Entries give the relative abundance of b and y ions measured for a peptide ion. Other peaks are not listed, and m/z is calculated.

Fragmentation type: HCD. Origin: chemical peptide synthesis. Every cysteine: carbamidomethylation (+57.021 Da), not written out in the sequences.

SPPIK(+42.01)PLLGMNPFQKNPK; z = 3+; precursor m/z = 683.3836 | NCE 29
147.113	4	y1
185.092	34	b2
244.166	12	y2
282.145	8	b3
358.208	4	y3
395.229	4	b4
429.745	17	y7(2+)
486.767	3	y8(2+)
565.334	12	b5
580.798	2	y10(2+)
614.362	3	y5
637.340	3	y11(2+)
742.408	46	y13(2+)
775.471	3	b7
827.461	29	y14(2+)
858.483	25	y7
884.003	4	y15(2+)
932.529	100	y16(2+)
945.577	7	b9
972.526	13	y8
1160.588	15	y10
1273.672	3	y11
1483.809	20	y13

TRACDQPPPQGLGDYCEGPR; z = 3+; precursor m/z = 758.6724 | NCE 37
175.119	3	y1
258.156	3	b2
272.172	3	y2
302.629	3	b5(2+)
329.193	19	y3
366.658	13	b6(2+)
415.185	14	b7(2+)
458.236	5	y4
463.711	6	b8(2+)
489.224	4	b4
604.251	59	b5
604.777	3	b11(2+)
618.266	7	y5
674.801	7	y12(2+)
723.328	22	y13(2+)
732.309	100	b6
771.854	5	y14(2+)
781.330	27	y6
829.362	9	b7
896.357	8	y7
926.415	1	b8
953.378	35	y8
1066.462	6	y9
1123.484	25	y10
1151.526	2	b10
1208.548	5	b11
1251.542	4	y11
1348.595	21	y12
1445.648	9	y13

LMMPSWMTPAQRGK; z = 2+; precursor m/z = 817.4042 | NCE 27
147.113	5	y1
245.132	47	b2
376.172	5	b3
537.779	5	y9(2+)
581.295	5	y10(2+)
629.822	100	y11(2+)
656.384	40	y6
695.342	47	y12(2+)
746.336	7	b6
757.432	26	y7
760.862	5	y13(2+)
888.472	30	y8
1074.551	9	y9
1161.583	9	y10
1258.636	42	y11
1389.677	5	y12

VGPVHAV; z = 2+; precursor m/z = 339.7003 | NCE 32
118.086	8	y1
157.097	21	b2
189.123	7	y2
245.642	1	b5(2+)
254.150	4	b3
261.655	28	y5(2+)
290.166	7	y6(2+)
326.182	100	y3
425.251	16	y4
490.277	1	b5
522.303	10	y5
561.314	4	b6
579.325	35	y6

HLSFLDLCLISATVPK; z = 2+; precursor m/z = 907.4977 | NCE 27
244.166	80	y2
251.150	100	b2
338.182	14	b3
343.234	13	y3
550.284	22	b9(2+)
598.335	15	b5
606.826	21	b10(2+)
713.362	18	b6
826.446	16	b7
988.550	18	y9
1212.645	21	b10
1216.661	15	y11
1563.845	51	y14
1570.830	16	b14

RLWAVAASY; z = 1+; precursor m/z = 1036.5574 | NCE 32
182.081	5	y1
269.113	19	y2
270.192	35	b2
340.150	9	y3
411.187	7	y4
456.272	30	b3
527.309	51	b4
626.377	53	b5
697.414	56	b6
767.372	9	y7
768.452	58	b7
855.484	100	b8

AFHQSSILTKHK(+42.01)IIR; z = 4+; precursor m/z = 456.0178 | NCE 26
175.119	4	y1
219.113	1	b2
286.135	1	b5(2+)
286.200	1	y4(2+)
288.203	3	y2
313.203	1	y7(3+)
329.651	3	b6(2+)
350.898	13	y8(3+)
354.729	12	y5(2+)
356.172	5	b3
388.592	3	y9(3+)
401.287	4	y3
418.777	13	y6(2+)
469.301	55	y7(2+)
484.230	4	b4
525.843	100	y8(2+)
534.986	15	y13(3+)
571.262	3	b5
571.393	8	y4
582.385	20	y9(2+)
584.009	7	y14(3+)
625.901	4	y10(2+)
658.294	19	b6
669.417	2	y11(2+)
708.452	20	y5
733.446	3	y12(2+)
771.378	6	b7
836.547	3	y6
937.594	2	y7

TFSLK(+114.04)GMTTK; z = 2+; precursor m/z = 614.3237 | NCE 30
147.113	7	y1
248.160	7	y2
249.123	30	b2
336.155	11	b3
349.208	9	y3
390.208	4	y6(2+)
446.750	5	y7(2+)
480.249	3	y4
490.266	24	y8(2+)
537.270	38	y5
563.800	11	y9(2+)
691.377	6	b5
779.408	33	y6
879.439	2	b7
892.492	17	y7
979.524	100	y8
1126.593	2	y9

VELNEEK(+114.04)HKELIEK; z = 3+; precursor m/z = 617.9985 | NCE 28
147.113	2	y1
229.118	30	b2
276.155	3	y2
342.202	2	b3
389.239	2	y3
448.764	1	y7(2+)
502.324	2	y4
569.833	2	y8(2+)
631.366	2	y5
634.354	3	y9(2+)
698.875	10	y10(2+)
732.378	1	b11(2+)
755.897	34	y11(2+)
788.920	2	b12(2+)
812.439	100	y12(2+)
853.441	3	b13(2+)
876.960	35	y13(2+)
896.520	2	y7